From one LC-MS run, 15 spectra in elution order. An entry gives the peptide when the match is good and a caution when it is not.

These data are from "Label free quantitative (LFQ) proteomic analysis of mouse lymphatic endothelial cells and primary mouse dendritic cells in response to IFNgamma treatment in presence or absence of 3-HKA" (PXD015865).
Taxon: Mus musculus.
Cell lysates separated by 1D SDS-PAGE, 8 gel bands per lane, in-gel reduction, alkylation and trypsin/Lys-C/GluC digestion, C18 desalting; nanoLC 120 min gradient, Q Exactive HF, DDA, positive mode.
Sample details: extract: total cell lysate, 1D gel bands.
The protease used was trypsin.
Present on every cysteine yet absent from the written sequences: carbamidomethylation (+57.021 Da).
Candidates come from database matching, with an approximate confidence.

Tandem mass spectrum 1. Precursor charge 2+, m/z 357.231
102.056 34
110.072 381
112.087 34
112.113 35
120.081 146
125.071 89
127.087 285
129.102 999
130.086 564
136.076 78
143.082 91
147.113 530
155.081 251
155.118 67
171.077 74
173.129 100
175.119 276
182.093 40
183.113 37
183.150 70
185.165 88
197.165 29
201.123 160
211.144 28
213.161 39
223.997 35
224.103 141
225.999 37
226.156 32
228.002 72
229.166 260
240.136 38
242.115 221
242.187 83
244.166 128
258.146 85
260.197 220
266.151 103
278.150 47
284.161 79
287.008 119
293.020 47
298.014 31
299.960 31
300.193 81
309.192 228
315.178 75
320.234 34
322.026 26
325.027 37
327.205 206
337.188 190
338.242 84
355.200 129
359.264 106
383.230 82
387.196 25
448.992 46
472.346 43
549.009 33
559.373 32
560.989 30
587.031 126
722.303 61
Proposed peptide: [Delta:H(2)C(2)]-AGSIVLK
Certainty: probable, 85%
Lower-ranked matches: PGSIVIK (outside chance, 5%)
Share of listed intensity explained: 52%
Bond coverage: 5 of 6
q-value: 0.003
Observed mass: 712.447 Da
Interpreted peaks under the best match: 129.102 is y1-H2O, 130.086 is y1-NH3, 147.113 is y1, 127.087 is a2, 155.081 is b2, 242.115 is b3, 260.197 is y2, 327.205 is a4, 337.188 is b4-H2O, 224.103 is b3-H2O, 355.200 is b4, 359.264 is y3, 258.146 is int. GSI, 242.187 is y2-H2O, 300.193 is y6-NH3^2, 472.346 is y4, 240.136 is int. GSI-H2O, 559.373 is y5

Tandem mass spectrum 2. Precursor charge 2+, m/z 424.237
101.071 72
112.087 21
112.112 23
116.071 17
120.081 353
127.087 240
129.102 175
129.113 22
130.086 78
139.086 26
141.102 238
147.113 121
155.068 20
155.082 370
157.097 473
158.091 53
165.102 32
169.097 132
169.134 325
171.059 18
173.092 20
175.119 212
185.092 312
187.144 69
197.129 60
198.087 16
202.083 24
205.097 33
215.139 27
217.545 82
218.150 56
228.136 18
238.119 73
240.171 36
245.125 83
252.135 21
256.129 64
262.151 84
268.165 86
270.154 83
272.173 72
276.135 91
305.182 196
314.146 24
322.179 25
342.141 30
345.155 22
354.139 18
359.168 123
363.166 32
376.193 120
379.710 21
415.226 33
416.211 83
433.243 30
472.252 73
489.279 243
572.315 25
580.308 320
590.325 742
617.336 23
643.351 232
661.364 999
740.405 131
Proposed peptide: [Delta:H(2)C(2)]-AGIFQSAK
Certainty: probable, 85%
Share of listed intensity explained: 28%
Bond coverage: 6 of 7
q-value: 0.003
Observed mass: 846.459 Da
Interpreted peaks: 155.082 is b2, 120.081 is Imm-F, 580.308 is y5, 127.087 is a2, 305.182 is y3, 129.102 is y1-H2O, 147.113 is y1, 268.165 is b3, 416.211 is y4-NH3, 130.086 is y1-NH3, 101.071 is Imm-Q, 218.150 is y2, 240.171 is a3, 363.166 is int. FQS, 433.243 is y4, 345.155 is int. FQS-H2O

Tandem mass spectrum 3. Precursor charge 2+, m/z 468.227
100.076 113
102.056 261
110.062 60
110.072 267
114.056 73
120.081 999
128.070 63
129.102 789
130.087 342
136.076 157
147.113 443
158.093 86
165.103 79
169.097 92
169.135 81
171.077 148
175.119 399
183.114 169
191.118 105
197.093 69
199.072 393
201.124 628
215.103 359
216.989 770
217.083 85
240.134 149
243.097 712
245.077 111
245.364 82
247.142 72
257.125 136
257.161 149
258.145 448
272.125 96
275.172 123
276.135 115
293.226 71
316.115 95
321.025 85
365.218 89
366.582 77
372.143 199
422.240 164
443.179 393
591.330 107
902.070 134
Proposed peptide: [Delta:H(2)C(2)]-TDEAAFQK
Certainty: probable, 90%
Share of listed intensity explained: 58%
Bond coverage: 7 of 7
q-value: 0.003
Observed mass: 934.439 Da
Interpreted peaks: 120.081 is Imm-F, 129.102 is y1-H2O, 243.097 is b2, 258.145 is y2-NH3, 147.113 is y1, 443.179 is b4, 215.103 is a2, 130.087 is y1-NH3, 102.056 is Imm-E, 372.143 is b3, 422.240 is y3, 257.161 is y2-H2O, 275.172 is y2, 276.135 is int. FQ, 100.076 is a1, 245.077 is int. DE, 272.125 is int. EAA, 316.115 is int. DEA, 217.083 is int. DE-CO, 247.142 is y4^2, 128.070 is b1

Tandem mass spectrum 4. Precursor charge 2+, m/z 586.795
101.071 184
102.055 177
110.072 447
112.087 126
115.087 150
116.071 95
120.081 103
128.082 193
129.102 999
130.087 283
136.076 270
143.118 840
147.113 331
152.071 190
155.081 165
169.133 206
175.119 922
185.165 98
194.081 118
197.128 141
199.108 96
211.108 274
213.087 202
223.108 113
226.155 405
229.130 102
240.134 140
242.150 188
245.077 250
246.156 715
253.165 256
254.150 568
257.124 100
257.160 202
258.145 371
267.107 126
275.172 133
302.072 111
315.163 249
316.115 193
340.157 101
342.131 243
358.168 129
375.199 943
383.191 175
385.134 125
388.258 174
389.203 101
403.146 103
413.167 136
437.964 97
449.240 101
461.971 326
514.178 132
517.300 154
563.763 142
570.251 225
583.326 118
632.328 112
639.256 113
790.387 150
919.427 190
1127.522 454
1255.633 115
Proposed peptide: [Delta:H(2)C(2)]-VQESADELQK
Certainty: probable, 90%
Share of listed intensity explained: 32%
Bond coverage: 7 of 9
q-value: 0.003
Observed mass: 1171.575 Da
Interpreted peaks: 129.102 is y1-H2O, 254.150 is b2, 226.155 is a2, 258.145 is y2-NH3, 147.113 is y1, 130.087 is y1-NH3, 257.160 is y2-H2O, 316.115 is int. ADE, 919.427 is y8, 101.071 is Imm-Q, 102.055 is Imm-E, 383.191 is b3, 388.258 is y3, 517.300 is y4, 790.387 is y7, 275.172 is y2, 639.256 is b6-NH3, 632.328 is y5, 403.146 is int. ESAD

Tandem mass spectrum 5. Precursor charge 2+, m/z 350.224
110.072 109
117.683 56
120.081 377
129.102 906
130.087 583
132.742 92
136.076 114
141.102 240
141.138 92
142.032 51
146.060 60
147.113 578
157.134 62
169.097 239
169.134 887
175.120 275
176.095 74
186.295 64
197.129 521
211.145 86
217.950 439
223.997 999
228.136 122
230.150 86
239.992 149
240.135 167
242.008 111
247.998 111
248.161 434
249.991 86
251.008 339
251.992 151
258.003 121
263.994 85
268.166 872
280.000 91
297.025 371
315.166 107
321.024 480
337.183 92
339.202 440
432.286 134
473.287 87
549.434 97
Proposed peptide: [Delta:H(2)C(2)]-VAAALTK
Certainty: probable, 90%
Share of listed intensity explained: 47%
Bond coverage: 5 of 6
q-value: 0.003
Observed mass: 698.433 Da
Interpreted peaks: 129.102 is y1-H2O, 169.134 is a2, 268.166 is b3, 130.087 is y1-NH3, 147.113 is y1, 197.129 is b2, 339.202 is b4, 248.161 is y2, 432.286 is y4, 230.150 is y2-H2O

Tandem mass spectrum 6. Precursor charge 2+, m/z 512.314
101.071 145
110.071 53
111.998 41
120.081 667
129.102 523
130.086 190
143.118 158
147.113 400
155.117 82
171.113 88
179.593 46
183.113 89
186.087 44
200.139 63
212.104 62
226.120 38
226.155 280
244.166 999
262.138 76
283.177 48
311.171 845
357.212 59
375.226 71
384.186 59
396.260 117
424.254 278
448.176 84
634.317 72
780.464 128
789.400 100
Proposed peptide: [Delta:H(2)C(2)]-VGQLLKDPK
Certainty: probable, 90%
Share of listed intensity explained: 72%
Bond coverage: 5 of 8
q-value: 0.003
Observed mass: 1022.613 Da
Interpreted peaks: 244.166 is y2, 311.171 is b3, 129.102 is y1-H2O, 147.113 is y1, 226.155 is y2-H2O, 424.254 is b4, 130.086 is y1-NH3, 101.071 is Imm-Q, 780.464 is b7, 396.260 is a4, 183.113 is b2, 155.117 is a2, 357.212 is int. LKD, 283.177 is a3, 186.087 is int. GQ

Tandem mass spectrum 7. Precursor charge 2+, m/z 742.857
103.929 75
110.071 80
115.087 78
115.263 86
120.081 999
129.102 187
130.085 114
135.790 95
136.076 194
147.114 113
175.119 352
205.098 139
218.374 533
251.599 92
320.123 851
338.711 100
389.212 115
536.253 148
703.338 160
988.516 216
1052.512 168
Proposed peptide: FGDLSSASAIM[Oxidation]GNAK
Certainty: probable, 90%
Share of listed intensity explained: 66%
Bond coverage: 6 of 14
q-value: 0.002
Observed mass: 1483.699 Da
Cleavage: one end was not made by the enzyme
Interpreted peaks: 120.081 is Imm-F, 320.123 is b3, 988.516 is y11-CH4SO, 129.102 is y1-H2O, 1052.512 is y11, 703.338 is y7-NH3, 536.253 is y5, 205.098 is b2, 389.212 is y4, 130.085 is y1-NH3, 147.114 is y1

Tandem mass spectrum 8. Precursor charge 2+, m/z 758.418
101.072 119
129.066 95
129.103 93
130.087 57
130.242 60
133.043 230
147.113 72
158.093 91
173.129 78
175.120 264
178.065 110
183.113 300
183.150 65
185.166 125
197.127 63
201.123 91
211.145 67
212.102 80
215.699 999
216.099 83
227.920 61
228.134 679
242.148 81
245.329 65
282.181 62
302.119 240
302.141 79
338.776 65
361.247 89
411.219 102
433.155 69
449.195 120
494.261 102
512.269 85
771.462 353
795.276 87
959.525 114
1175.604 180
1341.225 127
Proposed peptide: GAVISESTPIAETIK
Certainty: secure, 99%
Share of listed intensity explained: 34%
Bond coverage: 7 of 14
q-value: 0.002
Observed mass: 1514.821 Da
Cleavage: one end was not made by the enzyme
Interpreted peaks: 228.134 is b3, 771.462 is y7, 1175.604 is y11, 101.072 is a2, 959.525 is y9, 129.066 is b2, 129.103 is y1-H2O, 361.247 is y3, 512.269 is int. PIAET, 147.113 is y1, 282.181 is int. PIA, 130.087 is y1-NH3

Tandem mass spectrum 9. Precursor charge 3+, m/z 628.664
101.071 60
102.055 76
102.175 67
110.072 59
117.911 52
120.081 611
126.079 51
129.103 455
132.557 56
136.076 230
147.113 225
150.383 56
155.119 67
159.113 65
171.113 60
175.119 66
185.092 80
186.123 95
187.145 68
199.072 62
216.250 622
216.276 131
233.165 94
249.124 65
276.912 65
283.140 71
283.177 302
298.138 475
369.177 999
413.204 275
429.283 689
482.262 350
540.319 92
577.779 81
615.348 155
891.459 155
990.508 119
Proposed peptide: [Delta:H(2)C(2)]-VGDAIPSVEVFEGEPGKK
Certainty: uncertain, 40%
Observed mass: 1882.970 Da
Interpreted peaks: 369.177 is b4, 429.283 is y4, 120.081 is Imm-F, 298.138 is b3, 129.103 is y1-H2O, 482.262 is b5, 283.177 is int. PGK, 413.204 is int. PSVE, 147.113 is y1, 615.348 is y6, 891.459 is y8, 186.123 is int. GK, 540.319 is y5-H2O, 185.092 is int. PS, 102.055 is Imm-E, 155.119 is a2

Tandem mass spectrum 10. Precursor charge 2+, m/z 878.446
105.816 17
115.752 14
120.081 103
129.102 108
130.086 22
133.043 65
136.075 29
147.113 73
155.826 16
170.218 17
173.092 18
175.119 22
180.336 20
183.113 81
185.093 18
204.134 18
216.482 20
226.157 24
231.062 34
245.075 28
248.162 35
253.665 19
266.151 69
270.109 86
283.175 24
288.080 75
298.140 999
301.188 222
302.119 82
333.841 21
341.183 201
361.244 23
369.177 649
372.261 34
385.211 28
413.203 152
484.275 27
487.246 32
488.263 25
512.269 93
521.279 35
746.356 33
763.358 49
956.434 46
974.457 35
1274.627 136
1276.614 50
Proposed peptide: [Delta:H(2)C(2)]-VGDAIPSVEVFEGEPGK
Certainty: probable, 90%
Share of listed intensity explained: 75%
Bond coverage: 9 of 16
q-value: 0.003
Observed mass: 1754.877 Da
Interpreted peaks: 298.140 is b3, 369.177 is b4, 301.188 is y3, 341.183 is a4, 413.203 is y4-NH3, 1274.627 is y12, 129.102 is y1-H2O, 120.081 is Imm-F, 512.269 is int. PSVEV, 183.113 is b2, 147.113 is y1, 763.358 is y7, 974.457 is y9-NH3, 487.246 is y5, 283.175 is y3-H2O, 130.086 is y1-NH3, 185.093 is int. PS, 204.134 is y2

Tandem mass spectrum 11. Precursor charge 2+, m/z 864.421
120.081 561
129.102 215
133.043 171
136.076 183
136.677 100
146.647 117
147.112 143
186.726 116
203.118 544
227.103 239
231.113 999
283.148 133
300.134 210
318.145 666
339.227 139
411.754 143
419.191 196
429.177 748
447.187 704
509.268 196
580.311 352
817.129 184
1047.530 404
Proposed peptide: [Delta:H(2)C(2)]-FGSEFSPELQASFQK
Certainty: probable, 90%
Share of listed intensity explained: 83%
Bond coverage: 7 of 14
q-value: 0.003
Observed mass: 1726.827 Da
Interpreted peaks: 231.113 is b2, 429.177 is b4-H2O, 447.187 is b4, 318.145 is b3, 120.081 is Imm-F, 203.118 is a2, 1047.530 is y9, 580.311 is y5, 227.103 is int. PE, 129.102 is y1-H2O, 300.134 is b3-H2O, 419.191 is a4, 509.268 is y4, 147.112 is y1

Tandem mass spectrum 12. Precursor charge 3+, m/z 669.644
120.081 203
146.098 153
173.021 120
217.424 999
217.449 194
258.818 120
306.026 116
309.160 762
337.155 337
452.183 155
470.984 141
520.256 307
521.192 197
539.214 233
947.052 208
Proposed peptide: [Delta:H(2)C(2)]-YFDSFGDLSSASAIMGNAK
Certainty: uncertain, 40%
Observed mass: 2005.910 Da
Interpreted peaks: 309.160 is a2, 337.155 is b2, 520.256 is y5, 539.214 is b4, 120.081 is Imm-F, 452.183 is b3

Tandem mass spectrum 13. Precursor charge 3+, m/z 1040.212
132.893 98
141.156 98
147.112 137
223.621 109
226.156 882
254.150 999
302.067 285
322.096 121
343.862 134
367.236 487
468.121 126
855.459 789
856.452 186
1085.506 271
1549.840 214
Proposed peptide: [Delta:H(2)C(2)]-NIILEEGKEILVGDVGQTVDDPYTTFVK
Certainty: uncertain, 40%
Observed mass: 3117.614 Da
Interpreted peaks: 254.150 is b2, 226.156 is a2, 855.459 is y7, 367.236 is b3, 1085.506 is y9, 1549.840 is b14, 147.112 is y1

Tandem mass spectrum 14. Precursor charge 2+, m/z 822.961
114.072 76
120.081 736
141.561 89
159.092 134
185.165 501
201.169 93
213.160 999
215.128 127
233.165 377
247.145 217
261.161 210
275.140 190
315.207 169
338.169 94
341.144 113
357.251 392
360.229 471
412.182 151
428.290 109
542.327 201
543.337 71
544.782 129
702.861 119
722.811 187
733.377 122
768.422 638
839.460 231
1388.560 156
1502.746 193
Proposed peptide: LVFIFWAPENAPLK
Certainty: secure, 99%
Share of listed intensity explained: 75%
Bond coverage: 7 of 13
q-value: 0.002
Observed mass: 1643.907 Da
Cleavage: one end was not made by the enzyme
Interpreted peaks: 213.160 is b2, 120.081 is Imm-F, 768.422 is y7, 185.165 is a2, 360.229 is b3, 357.251 is y3, 233.165 is int. FI-CO, 839.460 is y8, 247.145 is int. VF, 261.161 is int. FI, 542.327 is y5, 412.182 is int. APEN, 159.092 is Imm-W, 341.144 is int. PEN, 428.290 is y4

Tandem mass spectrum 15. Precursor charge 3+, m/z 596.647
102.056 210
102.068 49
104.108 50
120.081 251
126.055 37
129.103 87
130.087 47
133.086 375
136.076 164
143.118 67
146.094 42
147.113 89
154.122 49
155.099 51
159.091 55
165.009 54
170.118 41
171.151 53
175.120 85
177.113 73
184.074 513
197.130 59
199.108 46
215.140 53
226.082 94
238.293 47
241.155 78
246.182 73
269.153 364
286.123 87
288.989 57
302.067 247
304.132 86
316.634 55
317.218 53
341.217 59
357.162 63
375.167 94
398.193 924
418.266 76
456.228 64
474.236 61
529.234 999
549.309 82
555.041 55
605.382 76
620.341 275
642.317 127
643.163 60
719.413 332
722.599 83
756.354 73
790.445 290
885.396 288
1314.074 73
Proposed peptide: [Delta:H(2)C(2)]-LEEMINELAVAMTAVK
Certainty: probable, 90%
Share of listed intensity explained: 59%
Bond coverage: 14 of 15
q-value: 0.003
Observed mass: 1786.919 Da
Interpreted peaks: 529.234 is b4, 398.193 is b3, 269.153 is b2, 719.413 is y7, 790.445 is y8, 885.396 is b7, 620.341 is y6, 102.056 is Imm-E, 642.317 is b5, 375.167 is int. AMTA, 147.113 is y1, 129.103 is y1-H2O, 286.123 is int. AMT-H2O, 304.132 is int. AMT, 549.309 is y5, 241.155 is a2, 418.266 is y4, 756.354 is b6, 246.182 is y2, 317.218 is y3, 130.087 is y1-NH3